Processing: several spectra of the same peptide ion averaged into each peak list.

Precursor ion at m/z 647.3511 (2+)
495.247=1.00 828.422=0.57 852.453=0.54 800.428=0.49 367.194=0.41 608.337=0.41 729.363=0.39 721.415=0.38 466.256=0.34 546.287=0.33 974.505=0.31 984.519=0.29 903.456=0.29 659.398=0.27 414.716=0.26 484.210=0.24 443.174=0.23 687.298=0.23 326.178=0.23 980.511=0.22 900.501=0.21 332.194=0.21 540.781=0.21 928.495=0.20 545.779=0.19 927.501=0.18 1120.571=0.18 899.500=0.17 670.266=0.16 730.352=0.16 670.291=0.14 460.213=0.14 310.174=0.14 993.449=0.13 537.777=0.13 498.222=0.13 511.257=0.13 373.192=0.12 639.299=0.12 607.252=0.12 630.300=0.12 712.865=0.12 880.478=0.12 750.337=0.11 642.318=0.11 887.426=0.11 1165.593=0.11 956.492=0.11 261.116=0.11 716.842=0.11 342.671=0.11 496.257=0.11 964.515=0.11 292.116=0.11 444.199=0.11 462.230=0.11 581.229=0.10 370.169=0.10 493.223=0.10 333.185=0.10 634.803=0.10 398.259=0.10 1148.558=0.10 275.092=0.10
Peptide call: GRPFAEAVVGYK 90%
PTMs: none
Formula: C60H92N16O16
Theoretical neutral mass: 1292.6877 Da
Stretches of unproven order: G1-R2, P3-A7, Y11-K12
Marked peaks:
495.247=1.00[?] 828.422=0.57[b(8)] 852.453=0.54[?] 800.428=0.49[a(8)] 367.194=0.41[y(3)] 608.337=0.41[?] 729.363=0.39[b(7)] 721.415=0.38[?] 466.256=0.34[y(4)] 546.287=0.33[?] 974.505=0.31[?] 984.519=0.29[b(10)] 903.456=0.29[?] 659.398=0.27[?] 414.716=0.26[b(8)++] 484.210=0.24[?] 443.174=0.23[?] 687.298=0.23[?] 326.178=0.23[?] 980.511=0.22[?] 900.501=0.21[?] 332.194=0.21[?] 540.781=0.21[y(10)++] 928.495=0.20[b(9) iso1] 545.779=0.19[?] 927.501=0.18[b(9)] 1120.571=0.18[?] 899.500=0.17[a(9)] 670.266=0.16[?] 730.352=0.16[?] 670.291=0.14[?] 460.213=0.14[?] 310.174=0.14[y(2)] 993.449=0.13[?] 537.777=0.13[?] 498.222=0.13[?] 511.257=0.13[?] 373.192=0.12[?] 639.299=0.12[?] 607.252=0.12[?] 630.300=0.12[?] 712.865=0.12[?] 880.478=0.12[?] 750.337=0.11[?] 642.318=0.11[?] 887.426=0.11[?] 1165.593=0.11[?] 956.492=0.11[?] 261.116=0.11[?] 716.842=0.11[?] 342.671=0.11[?] 496.257=0.11[?] 964.515=0.11[?] 292.116=0.11[?] 444.199=0.11[?] 462.230=0.11[?] 581.229=0.10[?] 370.169=0.10[?] 493.223=0.10[?] 333.185=0.10[?] 634.803=0.10[?] 398.259=0.10[?] 1148.558=0.10[?] 275.092=0.10[?]

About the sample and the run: The specimen is from Zea mays. The peptide ions were fragmented by CID.